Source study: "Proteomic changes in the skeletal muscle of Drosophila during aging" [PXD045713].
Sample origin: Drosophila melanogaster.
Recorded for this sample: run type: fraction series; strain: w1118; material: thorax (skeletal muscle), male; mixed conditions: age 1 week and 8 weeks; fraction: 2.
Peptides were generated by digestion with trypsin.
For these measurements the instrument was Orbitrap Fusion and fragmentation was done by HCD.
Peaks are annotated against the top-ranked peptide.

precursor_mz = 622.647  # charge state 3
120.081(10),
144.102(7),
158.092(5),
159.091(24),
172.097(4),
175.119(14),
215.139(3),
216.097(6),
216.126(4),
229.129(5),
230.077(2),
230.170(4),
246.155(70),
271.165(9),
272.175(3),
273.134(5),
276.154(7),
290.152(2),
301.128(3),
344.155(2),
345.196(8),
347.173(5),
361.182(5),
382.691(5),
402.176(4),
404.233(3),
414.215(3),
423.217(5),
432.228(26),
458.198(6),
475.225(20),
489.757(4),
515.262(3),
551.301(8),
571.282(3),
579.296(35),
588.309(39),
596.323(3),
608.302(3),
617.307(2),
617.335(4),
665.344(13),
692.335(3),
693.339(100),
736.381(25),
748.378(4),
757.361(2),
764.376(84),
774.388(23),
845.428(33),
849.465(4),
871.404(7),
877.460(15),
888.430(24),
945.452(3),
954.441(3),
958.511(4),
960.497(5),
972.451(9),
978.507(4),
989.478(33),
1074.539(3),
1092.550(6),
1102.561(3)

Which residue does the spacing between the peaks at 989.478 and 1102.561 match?
The gap equals 113.083 and corresponds to leucine or isoleucine (L/I), which has a residue mass of 113.084.

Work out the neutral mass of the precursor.
Applying (m/z − 1.00728) × 3 yields 1864.919 Da.

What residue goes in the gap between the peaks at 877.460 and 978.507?
The step is 101.047; threonine (T) has residue mass 101.048 and matches it.

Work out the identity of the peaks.
175.119 y1 | 246.155 y2 | 361.182 y3 | 475.225 y4 | 588.309 y5 | 774.388 y6 | 888.430 y7 | 989.478 y8 | 1102.561 y9 | 345.196 b1 | 432.228 b2 | 579.296 b3 | 693.339 b4 | 764.376 b5 | 877.460 b6 | 978.507 b7 | 1092.550 b8 | 158.092 y1-NH3 | 229.129 y2-NH3 | 344.155 y3-NH3 | 458.198 y4-NH3 | 571.282 y5-NH3 | 757.361 y6-NH3 | 871.404 y7-NH3 | 972.451 y8-NH3 | 414.215 b2-H2O | 960.497 b7-H2O | 1074.539 b8-H2O | 404.233 a2 | 551.301 a3 | 665.344 a4 | 736.381 a5 | 849.465 a6 | 215.139 internal-LT | 216.097 internal-TN | 230.077 internal-ND | 273.134 internal-NW-CO | 301.128 internal-NW | 402.176 internal-TNW | 515.262 internal-LTNW | 120.081 immonium F | 159.091 immonium W | 230.170 intact tag

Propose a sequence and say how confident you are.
{"[+229.1629]-DSFNALTNWLNDAR": "near certain"}

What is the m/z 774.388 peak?
The peak at m/z 774.388 belongs to y6, i.e. the last 6 residues (WLNDAR), charge 1+.